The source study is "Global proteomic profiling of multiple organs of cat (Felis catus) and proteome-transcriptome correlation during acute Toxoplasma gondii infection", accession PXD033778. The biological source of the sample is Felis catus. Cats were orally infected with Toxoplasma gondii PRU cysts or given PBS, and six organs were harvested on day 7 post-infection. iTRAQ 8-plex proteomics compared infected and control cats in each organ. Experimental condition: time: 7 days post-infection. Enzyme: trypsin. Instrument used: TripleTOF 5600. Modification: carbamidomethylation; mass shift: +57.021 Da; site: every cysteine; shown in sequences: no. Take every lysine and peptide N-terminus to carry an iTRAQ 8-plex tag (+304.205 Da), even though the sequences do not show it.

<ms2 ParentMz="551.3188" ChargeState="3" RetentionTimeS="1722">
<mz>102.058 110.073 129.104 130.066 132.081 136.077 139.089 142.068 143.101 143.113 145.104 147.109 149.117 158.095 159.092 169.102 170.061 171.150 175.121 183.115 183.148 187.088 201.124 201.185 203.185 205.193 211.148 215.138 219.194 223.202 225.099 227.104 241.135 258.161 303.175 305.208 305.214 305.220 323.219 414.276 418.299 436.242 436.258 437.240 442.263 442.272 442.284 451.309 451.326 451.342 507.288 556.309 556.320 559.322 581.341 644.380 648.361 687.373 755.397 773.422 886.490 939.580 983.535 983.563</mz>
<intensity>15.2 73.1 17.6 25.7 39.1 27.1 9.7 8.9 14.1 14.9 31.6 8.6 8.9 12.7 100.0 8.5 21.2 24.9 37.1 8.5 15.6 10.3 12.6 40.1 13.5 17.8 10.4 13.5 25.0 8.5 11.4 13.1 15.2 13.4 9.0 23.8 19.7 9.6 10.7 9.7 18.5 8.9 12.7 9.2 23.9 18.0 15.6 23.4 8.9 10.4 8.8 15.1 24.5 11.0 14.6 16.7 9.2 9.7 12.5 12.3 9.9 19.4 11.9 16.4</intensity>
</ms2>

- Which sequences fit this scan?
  {"HNLPLELENLR": "99%"}

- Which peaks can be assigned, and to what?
    175.121 y1+ +R
  644.380 y5+
  773.422 y6+ +E
  983.563 y8+ +PL
  442.272 b1+ +H
  556.309 b2+ +N
  158.095 y1-NH3+
  414.276 a1+
  110.073 imm. H
  305.214 cleaved tag

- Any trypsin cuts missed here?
  Zero missed sites.

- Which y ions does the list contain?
  y1, y5, y6 and y8.

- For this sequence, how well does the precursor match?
  The deviation from the calculated m/z of 551.3193 is -0.9 ppm.